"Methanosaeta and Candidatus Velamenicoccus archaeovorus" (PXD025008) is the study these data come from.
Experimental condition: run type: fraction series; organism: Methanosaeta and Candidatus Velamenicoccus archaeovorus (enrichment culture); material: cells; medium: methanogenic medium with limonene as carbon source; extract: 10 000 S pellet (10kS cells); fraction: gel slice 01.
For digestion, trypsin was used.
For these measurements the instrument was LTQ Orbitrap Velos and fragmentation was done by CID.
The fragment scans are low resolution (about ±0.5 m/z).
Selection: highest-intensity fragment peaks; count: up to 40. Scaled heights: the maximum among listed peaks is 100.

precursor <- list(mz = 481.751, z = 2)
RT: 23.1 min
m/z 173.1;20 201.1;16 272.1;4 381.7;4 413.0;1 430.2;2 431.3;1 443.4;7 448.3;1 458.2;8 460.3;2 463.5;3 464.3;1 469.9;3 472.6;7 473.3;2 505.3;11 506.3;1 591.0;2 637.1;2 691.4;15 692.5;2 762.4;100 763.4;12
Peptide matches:
1. TVAWGATEK 0.99
Modified residues: none
Theoretical neutral mass: 961.4869 Da
Matched intensity: 85%
Cleavages seen: 3 of 8
Observed mass: 961.487 Da
Order taken from the database: T1-V2, G5-K9
Fragment ions:
a2 173.1
b2 201.1
b3 272.1
y7²⁺ 381.7
b4 458.2
y5 505.3
y5 iso1 506.3
y6 691.4
y6 iso1 692.5
y7 762.4
y7 iso1 763.4